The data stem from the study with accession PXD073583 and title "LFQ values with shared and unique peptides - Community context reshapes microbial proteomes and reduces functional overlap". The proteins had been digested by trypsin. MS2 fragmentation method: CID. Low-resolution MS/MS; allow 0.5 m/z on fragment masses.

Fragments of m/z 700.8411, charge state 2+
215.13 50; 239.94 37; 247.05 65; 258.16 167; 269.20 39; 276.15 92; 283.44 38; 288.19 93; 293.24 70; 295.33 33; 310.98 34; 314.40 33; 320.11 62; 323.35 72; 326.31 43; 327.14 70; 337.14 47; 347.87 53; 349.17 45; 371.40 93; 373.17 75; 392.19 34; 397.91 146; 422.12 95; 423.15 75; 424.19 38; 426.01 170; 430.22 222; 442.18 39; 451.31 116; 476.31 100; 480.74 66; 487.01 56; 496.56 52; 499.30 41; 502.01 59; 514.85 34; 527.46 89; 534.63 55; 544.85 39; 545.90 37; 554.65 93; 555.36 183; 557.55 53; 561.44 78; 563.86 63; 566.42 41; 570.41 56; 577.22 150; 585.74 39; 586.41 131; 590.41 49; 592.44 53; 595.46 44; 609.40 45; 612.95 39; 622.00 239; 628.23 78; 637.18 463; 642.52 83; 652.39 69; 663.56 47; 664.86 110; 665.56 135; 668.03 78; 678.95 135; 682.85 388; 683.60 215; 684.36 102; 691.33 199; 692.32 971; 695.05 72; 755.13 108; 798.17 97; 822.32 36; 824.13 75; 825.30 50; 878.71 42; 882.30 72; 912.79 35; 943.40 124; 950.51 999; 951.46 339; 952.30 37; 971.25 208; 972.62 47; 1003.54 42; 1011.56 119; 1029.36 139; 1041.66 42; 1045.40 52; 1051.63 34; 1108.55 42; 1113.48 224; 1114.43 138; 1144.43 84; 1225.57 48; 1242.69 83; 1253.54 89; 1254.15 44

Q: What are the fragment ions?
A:
258.16,y2-H2O
276.15,y2
288.19,b3
373.17,y3
430.22,y4
577.22,y5
622.00,y10^2
665.56,y11^2
943.40,a8
950.51,y8
951.46,y8 isotope
1113.48,y9
1114.43,y9 isotope
1225.57,y10-NH3
1242.69,y10

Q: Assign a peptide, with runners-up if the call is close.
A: ASEYPYIFGPEK
ID confidence: 99%

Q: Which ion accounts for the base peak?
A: m/z 950.51 represents y8, namely the last 8 residues (PYIFGPEK), charge 1+.